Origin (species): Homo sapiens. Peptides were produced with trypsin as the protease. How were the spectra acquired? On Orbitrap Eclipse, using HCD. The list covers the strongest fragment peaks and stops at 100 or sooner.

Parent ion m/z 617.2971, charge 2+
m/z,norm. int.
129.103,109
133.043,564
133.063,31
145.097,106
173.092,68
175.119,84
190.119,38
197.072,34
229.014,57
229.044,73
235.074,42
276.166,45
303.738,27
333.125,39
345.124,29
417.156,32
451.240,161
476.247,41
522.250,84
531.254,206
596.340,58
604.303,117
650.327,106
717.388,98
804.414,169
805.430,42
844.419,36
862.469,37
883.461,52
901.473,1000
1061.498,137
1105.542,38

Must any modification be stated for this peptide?
Yes, this peptide carries carbamidomethylation on C3.

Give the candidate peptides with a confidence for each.
1. TAC[Carbamidomethyl]PSLQEATR, firm, 99%

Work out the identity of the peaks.
mz,ion
901.473,y8
133.043,imm C(cam)
531.254,y9 2+
804.414,y7
451.240,y8 2+
1061.498,y9
604.303,y5
145.097,a2
717.388,y6
175.119,y1
522.250,y9-H2O 2+
173.092,b2
883.461,y8-H2O
276.166,y2
476.247,y4
333.125,b3
345.124,int(C[Carbamidomethyl]PS)

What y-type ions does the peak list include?
y1, y2, y4, y5, y6, y7, y8 and y9.

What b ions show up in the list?
b2 and b3.

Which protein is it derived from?
Kinase non-catalytic C-lobe domain-containing protein 1 (KNDC1, Q76NI1), residues 888 to 898.

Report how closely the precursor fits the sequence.
The m/z should be 617.2982 in theory, so the error is -1.9 ppm.